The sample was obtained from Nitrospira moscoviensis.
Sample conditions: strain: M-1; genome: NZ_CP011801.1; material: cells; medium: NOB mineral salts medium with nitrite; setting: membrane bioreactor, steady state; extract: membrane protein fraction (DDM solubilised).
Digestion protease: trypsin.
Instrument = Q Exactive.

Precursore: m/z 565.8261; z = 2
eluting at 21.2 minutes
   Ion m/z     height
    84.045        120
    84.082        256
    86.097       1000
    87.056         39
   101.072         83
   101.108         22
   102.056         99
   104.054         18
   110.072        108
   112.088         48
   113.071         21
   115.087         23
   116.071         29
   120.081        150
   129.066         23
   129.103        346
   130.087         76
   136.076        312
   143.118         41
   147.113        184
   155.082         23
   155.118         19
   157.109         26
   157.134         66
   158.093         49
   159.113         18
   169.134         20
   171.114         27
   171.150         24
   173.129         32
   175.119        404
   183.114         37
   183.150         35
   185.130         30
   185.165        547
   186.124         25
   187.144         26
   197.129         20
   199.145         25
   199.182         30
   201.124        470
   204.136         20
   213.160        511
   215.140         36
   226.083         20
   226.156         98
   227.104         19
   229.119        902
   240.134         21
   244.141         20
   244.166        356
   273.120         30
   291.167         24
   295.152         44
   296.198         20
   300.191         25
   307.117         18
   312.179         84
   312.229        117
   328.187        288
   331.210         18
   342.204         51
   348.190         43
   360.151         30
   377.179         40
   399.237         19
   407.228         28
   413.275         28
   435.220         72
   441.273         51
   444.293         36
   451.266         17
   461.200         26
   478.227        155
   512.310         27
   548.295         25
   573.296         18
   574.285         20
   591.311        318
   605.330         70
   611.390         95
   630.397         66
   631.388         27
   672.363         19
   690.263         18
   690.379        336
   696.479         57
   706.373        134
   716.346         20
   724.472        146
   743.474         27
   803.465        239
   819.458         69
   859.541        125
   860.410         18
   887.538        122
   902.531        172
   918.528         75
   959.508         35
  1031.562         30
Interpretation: VEVLVITSDR, 99%
Molecular formula: C49H87N13O17
Calculated monoisotopic mass: 1129.6343 Da
Share of listed intensity explained: 59%
Bond coverage: 7 of 9
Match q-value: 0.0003
Protein: ATP synthase gamma chain (atpG, A0A0K2G6Y5)
Location: 76-85
Species: Nitrospira moscoviensis
Observed mass: 1129.638 Da
Order taken from the database: V1-E2, S8-D9
Identified fragments: 175.119: y1 | 377.179: y3 | 478.227: y4 | 591.311: y5 | 690.379: y6 | 803.465: y7 | 902.531: y8 | 229.119: b2 | 328.187: b3 | 441.273: b4 | 157.109: y1-H2O | 158.093: y1-NH3 | 273.120: y2-NH3 | 360.151: y3-NH3 | 461.200: y4-NH3 | 573.296: y5-H2O | 574.285: y5-NH3 | 672.363: y6-H2O | 201.124: a2 | 300.191: a3 | 413.275: a4 | 185.165: internal VL-CO | 187.144: internal IT-CO | 197.129: internal IT-H2O | 213.160: internal VL | 215.140: internal IT | 312.229: internal VLV | 342.204: internal EVL | 84.045: immonium E-H2O | 86.097: immonium L/I | 102.056: immonium E | 112.088: immonium R-NH3
Probable co-eluting peptide: RIEIVLYPK [z=2] - 147.113: y1 | 244.166: y2 | 399.237: b3 | 407.228: y3 | 611.390: b5 | 724.472: b6 | 887.538: b7